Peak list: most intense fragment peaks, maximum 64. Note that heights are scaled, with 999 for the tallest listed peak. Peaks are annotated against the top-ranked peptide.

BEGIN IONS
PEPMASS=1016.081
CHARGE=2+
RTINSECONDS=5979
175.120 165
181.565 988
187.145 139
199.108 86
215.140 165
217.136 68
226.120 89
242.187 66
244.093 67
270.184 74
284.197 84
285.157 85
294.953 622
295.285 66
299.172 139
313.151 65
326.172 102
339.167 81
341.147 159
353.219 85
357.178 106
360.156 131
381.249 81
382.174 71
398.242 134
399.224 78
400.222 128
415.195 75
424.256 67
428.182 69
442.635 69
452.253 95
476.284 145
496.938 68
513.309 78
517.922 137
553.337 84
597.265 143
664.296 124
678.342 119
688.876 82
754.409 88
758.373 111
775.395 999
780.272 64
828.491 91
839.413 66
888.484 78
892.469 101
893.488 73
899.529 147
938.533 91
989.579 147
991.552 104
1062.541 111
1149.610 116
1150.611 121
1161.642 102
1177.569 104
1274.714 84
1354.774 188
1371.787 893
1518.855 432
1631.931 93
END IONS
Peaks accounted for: 175.12 is y(1), 187.15 is a(2), 215.14 is b(2), 299.17 is internal LGQ, 381.25 is internal PIK(+42.01), 400.22 is b(4), 513.31 is b(5), 892.47 is y(8), 991.55 is y(9), 1161.64 is y(10), 1274.71 is y(11), 1354.77 is y(12)-17, 1371.79 is y(12), 1518.86 is y(13), 1631.93 is y(14)
Leading candidate: TLGQIFPIK(+42.01)VTSLLESSR, confident
Calculated mass: 2030.1412 Da | Intensity explained: 29% | Backbone bonds with an ion: 9 of 17 | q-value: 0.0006 | From protein: Autophagy-related protein 18 (ATG18, P43601) | Residues: 393-410 | Residues the ladder does not order: T1-L2, G3-Q4, T11-S17

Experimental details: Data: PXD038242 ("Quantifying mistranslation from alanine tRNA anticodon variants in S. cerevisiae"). Sample source (organism): Saccharomyces cerevisiae. The sample: material: cells; medium: medium lacking leucine and uracil. Cleavage enzyme: trypsin. The instrument in this experiment was Orbitrap Eclipse; ions were fragmented by HCD.